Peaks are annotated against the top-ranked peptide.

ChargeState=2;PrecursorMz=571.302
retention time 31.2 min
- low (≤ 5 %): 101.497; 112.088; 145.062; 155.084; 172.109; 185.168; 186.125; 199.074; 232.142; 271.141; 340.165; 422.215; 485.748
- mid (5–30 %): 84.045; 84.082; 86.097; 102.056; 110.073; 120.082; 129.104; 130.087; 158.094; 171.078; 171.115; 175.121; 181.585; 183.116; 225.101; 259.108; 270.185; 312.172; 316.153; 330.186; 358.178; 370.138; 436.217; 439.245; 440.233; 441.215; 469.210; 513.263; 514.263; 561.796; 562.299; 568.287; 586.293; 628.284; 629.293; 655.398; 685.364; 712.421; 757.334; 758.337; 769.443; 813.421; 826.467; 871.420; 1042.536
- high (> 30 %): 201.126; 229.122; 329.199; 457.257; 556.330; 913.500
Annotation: 84.05 -> immonium E-18, 102.06 -> immonium E, 112.09 -> immonium R-17, 145.06 -> internal-SG, 155.08 -> internal-PG, 158.09 -> y1-17, 175.12 -> y1, 201.13 -> a2, 229.12 -> b2, 232.14 -> y2, 259.11 -> internal-SGGG, 312.17 -> y3-17, 316.15 -> b3, 329.20 -> y3, 439.25 -> y4-18, 440.23 -> y4-17, 457.26 -> y4, 469.21 -> b6-18, 513.26 -> y11-17^2, 556.33 -> y5, 562.30 -> prec-18^2, 568.29 -> b7-18, 586.29 -> b7, 655.40 -> y6, 685.36 -> b8, 712.42 -> y7, 769.44 -> y8, 813.42 -> b9, 826.47 -> y9, 913.50 -> y10, 1042.54 -> y11
Peptide call: VESGGGVVQPGR (very strong, 99%)
Mods: none | Monoisotopic mass: 1140.5887 Da | Share of listed intensity explained: 70% | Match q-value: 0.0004 | Peptide ends: one end was not made by the enzyme | Order not shown by the fragments: none

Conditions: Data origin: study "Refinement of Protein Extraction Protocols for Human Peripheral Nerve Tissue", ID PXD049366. The biological source of the sample is Homo sapiens. Recorded for this sample: material: sural nerve tissue, fresh frozen; extract: RIPA buffer then 8 M urea, Bullet Blender; dose: 10000 µg tissue. Digestion protease: trypsin. Instrument: Orbitrap Eclipse (fragmentation by HCD).